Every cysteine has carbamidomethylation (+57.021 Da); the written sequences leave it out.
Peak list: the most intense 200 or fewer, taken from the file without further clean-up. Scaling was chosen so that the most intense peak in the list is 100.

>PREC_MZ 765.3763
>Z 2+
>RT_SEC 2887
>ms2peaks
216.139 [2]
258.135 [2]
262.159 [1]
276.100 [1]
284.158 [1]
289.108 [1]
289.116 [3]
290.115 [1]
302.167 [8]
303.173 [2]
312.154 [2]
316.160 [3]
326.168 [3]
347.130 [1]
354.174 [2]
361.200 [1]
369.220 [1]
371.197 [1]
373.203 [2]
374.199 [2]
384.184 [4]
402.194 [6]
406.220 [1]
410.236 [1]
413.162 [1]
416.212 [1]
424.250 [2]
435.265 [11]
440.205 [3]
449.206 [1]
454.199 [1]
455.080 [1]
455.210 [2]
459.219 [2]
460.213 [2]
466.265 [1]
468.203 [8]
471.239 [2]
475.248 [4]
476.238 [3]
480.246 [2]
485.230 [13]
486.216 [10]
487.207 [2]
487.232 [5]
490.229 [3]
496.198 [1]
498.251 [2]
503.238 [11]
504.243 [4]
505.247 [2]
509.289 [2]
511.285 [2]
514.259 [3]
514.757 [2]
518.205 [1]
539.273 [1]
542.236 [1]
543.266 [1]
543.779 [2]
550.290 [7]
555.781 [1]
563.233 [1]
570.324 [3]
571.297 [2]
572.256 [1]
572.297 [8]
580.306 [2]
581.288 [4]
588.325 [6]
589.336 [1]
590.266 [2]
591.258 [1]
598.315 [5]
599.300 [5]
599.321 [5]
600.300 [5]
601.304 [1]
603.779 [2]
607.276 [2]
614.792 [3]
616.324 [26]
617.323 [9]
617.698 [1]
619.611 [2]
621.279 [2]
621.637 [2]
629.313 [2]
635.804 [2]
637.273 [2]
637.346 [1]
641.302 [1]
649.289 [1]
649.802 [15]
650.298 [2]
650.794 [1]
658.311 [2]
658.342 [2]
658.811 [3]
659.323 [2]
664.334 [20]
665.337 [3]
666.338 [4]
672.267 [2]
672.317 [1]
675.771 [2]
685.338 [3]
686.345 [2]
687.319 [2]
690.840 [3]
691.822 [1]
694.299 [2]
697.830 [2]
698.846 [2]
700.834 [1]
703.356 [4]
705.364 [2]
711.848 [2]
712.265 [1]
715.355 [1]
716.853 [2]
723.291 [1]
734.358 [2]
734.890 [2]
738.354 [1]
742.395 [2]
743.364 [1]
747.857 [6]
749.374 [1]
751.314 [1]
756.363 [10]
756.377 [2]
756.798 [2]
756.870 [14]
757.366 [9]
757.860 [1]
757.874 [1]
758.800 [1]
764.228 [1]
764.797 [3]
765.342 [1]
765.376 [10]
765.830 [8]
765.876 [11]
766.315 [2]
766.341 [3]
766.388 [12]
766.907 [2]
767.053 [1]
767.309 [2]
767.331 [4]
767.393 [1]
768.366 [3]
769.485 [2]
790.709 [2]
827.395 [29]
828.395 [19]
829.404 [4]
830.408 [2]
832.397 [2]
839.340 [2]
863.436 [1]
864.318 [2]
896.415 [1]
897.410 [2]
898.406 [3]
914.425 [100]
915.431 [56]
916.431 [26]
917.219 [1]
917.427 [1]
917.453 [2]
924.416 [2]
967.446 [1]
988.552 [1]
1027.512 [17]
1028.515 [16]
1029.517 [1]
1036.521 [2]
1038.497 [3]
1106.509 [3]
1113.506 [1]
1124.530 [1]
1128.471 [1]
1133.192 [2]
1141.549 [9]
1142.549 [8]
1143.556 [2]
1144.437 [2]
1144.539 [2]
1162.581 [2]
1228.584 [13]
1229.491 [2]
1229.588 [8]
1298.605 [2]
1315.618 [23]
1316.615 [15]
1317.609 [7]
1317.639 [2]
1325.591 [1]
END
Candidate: TLSSNISYNDFLR - 99%
Modifications: none | Theoretical neutral mass: 1528.7522 Da | Share of listed intensity explained: 66% | Bond coverage: 9 of 12 | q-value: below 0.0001 | Order taken from the database: T1-L2, F11-R13
Interpreted peaks: y7+ = 914.43; y7+ iso1 = 915.43; y6+ = 827.40; y7+ iso2 = 916.43; b6+ = 616.32; y11+ = 1315.62; y5+ = 664.33; y6+ iso1 = 828.40; y8+ = 1027.51; y8+ iso1 = 1028.52; y11-NH3++ = 649.80; y11+ iso1 = 1316.62; parent-NH3++ = 756.87; b5-H2O+ = 485.23; y10+ = 1228.58; y3+ = 435.27; parent++ iso1 = 765.88; b5+ = 503.24; parent++ = 765.38; b5-NH3+ = 486.22; parent-NH3++ iso1 = 757.37; y9+ = 1141.55; b6+ iso1 = 617.32; b3+ = 302.17; y9+ iso1 = 1142.55; y10+ iso1 = 1229.59; y4+ = 550.29; y11+ iso2 = 1317.61; a6+ = 588.33; internal LSSN = 402.19; b6-NH3+ = 599.30; b6-H2O+ = 598.32; y6+ iso2 = 829.40; b7+ = 703.36; a5+ = 475.25; b5+ iso1 = 504.24; b7-H2O+ = 685.34; y8++ = 514.26; y11++ iso1 = 658.81; y10++ = 614.79; y7-NH3+ iso1 = 898.41; y5+ iso1 = 665.34; b7-H2O+ iso1 = 686.35; y7-NH3+ = 897.41; b5+ iso2 = 505.25; y11++ = 658.31; y8++ iso1 = 514.76; y9+ iso2 = 1143.56; y6+ iso3 = 830.41; parent-H2O++ = 756.38; y11-NH3+ = 1298.61; b3+ iso1 = 303.17; b3-H2O+ = 284.16; parent-NH3++ iso2 = 757.87; y7-H2O+ = 896.42; y7+ iso3 = 917.43; y9-NH3+ = 1124.53; y7-NH3++ = 449.21; y8+ iso2 = 1029.52

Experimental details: Experimental condition: organism: Macaca fascicularis; material: sperm. The peptides result from digestion with trypsin. Spectrometer: timsTOF Pro.